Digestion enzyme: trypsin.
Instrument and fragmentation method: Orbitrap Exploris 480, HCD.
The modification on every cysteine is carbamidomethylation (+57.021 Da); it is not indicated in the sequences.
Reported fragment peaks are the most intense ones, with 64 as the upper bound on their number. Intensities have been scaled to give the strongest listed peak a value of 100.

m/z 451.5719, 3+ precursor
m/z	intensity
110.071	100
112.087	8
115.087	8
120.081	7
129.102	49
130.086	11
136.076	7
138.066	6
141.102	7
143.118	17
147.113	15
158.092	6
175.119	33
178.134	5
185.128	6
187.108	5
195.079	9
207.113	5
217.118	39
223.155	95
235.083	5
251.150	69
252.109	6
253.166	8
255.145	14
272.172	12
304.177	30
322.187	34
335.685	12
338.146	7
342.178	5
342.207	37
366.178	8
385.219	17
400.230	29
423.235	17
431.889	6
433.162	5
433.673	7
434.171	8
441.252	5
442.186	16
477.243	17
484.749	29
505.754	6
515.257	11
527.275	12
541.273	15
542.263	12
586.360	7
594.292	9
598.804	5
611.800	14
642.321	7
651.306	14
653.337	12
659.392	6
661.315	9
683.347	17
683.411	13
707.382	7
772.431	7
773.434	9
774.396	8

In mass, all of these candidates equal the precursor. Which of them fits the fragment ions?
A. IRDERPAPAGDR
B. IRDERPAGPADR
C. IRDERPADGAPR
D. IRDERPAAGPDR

Choose C, IRDERPADGAPR. The counts of b and y ions that match are 8 for A, 8 for B, 13 for C and 8 for D.

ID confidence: 99%
Ion assignments:
- y1, 175.12
- y4, 400.23
- y9^2, 484.75
- b8^2, 477.24
- y7, 683.35
- b3, 385.22
- b10^2, 541.27
- y11-17^2, 611.80
- y2-17, 255.15
- b5^2, 335.69
- b5-17, 653.34
- y10^2, 542.26
- y2, 272.17
- y5, 515.26
- immonium R-17, 112.09
- b2-17, 253.17
- b9^2, 505.75
- y1-17, 158.09
- y7^2, 342.18